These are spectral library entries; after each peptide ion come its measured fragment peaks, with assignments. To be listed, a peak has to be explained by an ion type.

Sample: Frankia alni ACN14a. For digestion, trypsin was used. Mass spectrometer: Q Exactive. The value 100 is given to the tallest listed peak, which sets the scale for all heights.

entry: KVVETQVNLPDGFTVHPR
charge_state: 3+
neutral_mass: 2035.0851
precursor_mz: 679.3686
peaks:
1025.516 = 100.0 y9
813.437 = 38.7 y7
898.500 = 31.8 b8
513.262 = 30.8 y9++
685.390 = 25.4 b6
272.172 = 24.6 y2
928.464 = 23.7 y8
784.456 = 20.0 b7
609.347 = 19.9 y5
1011.581 = 17.5 b9
409.230 = 14.4 y3
175.119 = 11.2 y1
213.087 = 10.7 int. PD
508.301 = 9.6 y4
756.418 = 8.4 y6
881.476 = 7.5 b8-NH3
270.108 = 7.5 int. PDG
214.119 = 6.9 int. VN
173.129 = 6.6 int. TV-CO
1007.507 = 6.3 y9-H2O
201.124 = 6.3 int. TV
504.254 = 5.6 y9-H2O++
185.092 = 5.5 int. PD-CO
230.114 = 5.4 int. TQ
1252.638 = 5.4 y11
1138.600 = 5.1 y10
557.329 = 4.9 b5
327.239 = 4.7 b3
667.382 = 4.4 b6-H2O
334.192 = 4.0 b6-H2O++
Est. probability: 0.99

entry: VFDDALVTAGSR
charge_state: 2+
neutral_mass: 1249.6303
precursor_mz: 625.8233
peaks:
219.149 = 100.0 a2
1004.501 = 91.3 y10
120.081 = 86.3 F immonium
590.327 = 74.7 y6
491.258 = 57.8 y5
703.411 = 47.1 y7
175.119 = 43.8 y1
185.129 = 37.7 int. AL
774.448 = 35.5 y8
157.134 = 34.4 int. AL-CO
889.477 = 32.5 y9
247.145 = 23.5 b2
378.130 = 16.9 int. FDD
1151.569 = 16.0 y11
390.210 = 14.0 y4
449.166 = 12.9 int. FDDA
302.099 = 12.1 int. DDA
319.173 = 10.5 y3
300.157 = 10.2 int. DAL
213.160 = 9.8 int. LV
415.183 = 9.5 int. DDAL
263.103 = 9.1 int. FD
362.171 = 8.9 b3
185.165 = 7.8 int. LV-CO
173.091 = 7.2 int. TA
Est. probability: 0.99

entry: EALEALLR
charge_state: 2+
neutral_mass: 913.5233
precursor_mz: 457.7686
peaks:
86.097 = 100.0 L/I immonium
472.325 = 33.4 y4
175.119 = 28.1 y1
601.367 = 28.1 y5
173.092 = 13.3 a2
201.087 = 12.3 b2
102.055 = 11.2 a1
401.287 = 10.7 y3
288.203 = 10.4 y2
714.452 = 10.3 y6
243.134 = 8.4 int. LE
583.356 = 7.6 y5-H2O
296.161 = 7.1 b3-H2O
183.077 = 7.0 b2-H2O
215.139 = 6.8 int. LE-CO
314.171 = 4.8 b3
84.045 = 4.4 E-H2O immonium
271.177 = 3.8 y2-NH3
158.094 = 2.9 y1-NH3
425.200 = 2.4 b4-H2O
Est. probability: 0.99

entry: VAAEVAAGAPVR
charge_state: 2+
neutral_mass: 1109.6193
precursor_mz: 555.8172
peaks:
641.373 = 100.0 y7
171.113 = 55.8 b2
570.337 = 51.2 y6
499.299 = 46.6 y5
740.441 = 43.2 y8
371.193 = 34.0 b4
143.118 = 28.2 a2
242.150 = 27.6 b3
940.522 = 27.1 y10
201.087 = 23.8 int. AE
869.484 = 19.1 y9
300.156 = 17.3 int. AEV
272.124 = 16.3 int. AAE
175.119 = 15.9 y1
354.214 = 12.7 y3-NH3
343.198 = 12.4 a4
143.082 = 11.2 int. AA
371.241 = 10.4 y3
197.128 = 8.0 int. PV
442.276 = 7.3 y4
1011.558 = 7.0 y11
173.092 = 5.8 int. AE-CO
470.262 = 5.1 b5
229.118 = 4.1 int. EV
353.181 = 3.5 b4-H2O
115.087 = 3.5 int. AA-CO
169.098 = 3.4 int. AP
201.123 = 3.3 int. EV-CO
Est. probability: 0.99

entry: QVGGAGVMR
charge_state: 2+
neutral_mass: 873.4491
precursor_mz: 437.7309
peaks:
647.329 = 100.0 y7
200.139 = 66.7 a2
428.727 = 66.2 p-H2O++
462.249 = 65.3 y4
175.119 = 60.8 y1
72.081 = 33.7 V immonium
101.071 = 31.5 a1
210.124 = 24.2 b2-H2O
533.285 = 23.9 y5
84.045 = 21.9 Q-NH3 immonium
211.107 = 19.2 b2-NH3
306.159 = 18.7 y2
325.151 = 18.2 b4-NH3
268.130 = 16.2 b3-NH3
590.309 = 14.3 y6
267.144 = 11.6 y5++
289.132 = 11.3 y2-NH3
129.065 = 10.8 int. GA
112.087 = 10.3 R-NH3 immonium
405.228 = 10.1 y3
569.308 = 9.3 b7
Est. probability: 0.99